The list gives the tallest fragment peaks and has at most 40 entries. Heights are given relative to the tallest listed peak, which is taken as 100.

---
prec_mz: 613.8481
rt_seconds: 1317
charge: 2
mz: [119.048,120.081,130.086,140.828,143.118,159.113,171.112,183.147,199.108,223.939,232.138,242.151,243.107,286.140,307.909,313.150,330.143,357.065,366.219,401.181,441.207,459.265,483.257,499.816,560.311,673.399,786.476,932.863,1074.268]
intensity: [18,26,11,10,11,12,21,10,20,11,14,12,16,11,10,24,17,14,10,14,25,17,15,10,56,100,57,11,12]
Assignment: [Formyl]-GLNQILTNIGR - good
Mods: formylation on the N-terminus | Elemental formula: C52H91N17O17 | Precursor mass error: +3.1 ppm | Bonds covered: 7 of 10 | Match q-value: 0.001 | Source protein: Clustered mitochondria protein homolog (clua, O15818) | Organism: Dictyostelium discoideum
Fragment annotation: 171.112 [a2], 199.108 [b2], 232.138 [y2], 243.107 [internal NQ], 313.150 [b3], 441.207 [b4], 459.265 [y4], 560.311 [y5], 673.399 [y6], 786.476 [y7]

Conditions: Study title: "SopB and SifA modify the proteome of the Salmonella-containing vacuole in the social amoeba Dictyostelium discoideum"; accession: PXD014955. Species in the dataset: Dictyostelium discoideum and Salmonella enterica subsp. enterica serovar Typhimurium str. 14028S. Sample details: fraction: gel slice 4. The protease here was trypsin. Run on Q Exactive, fragmented with HCD.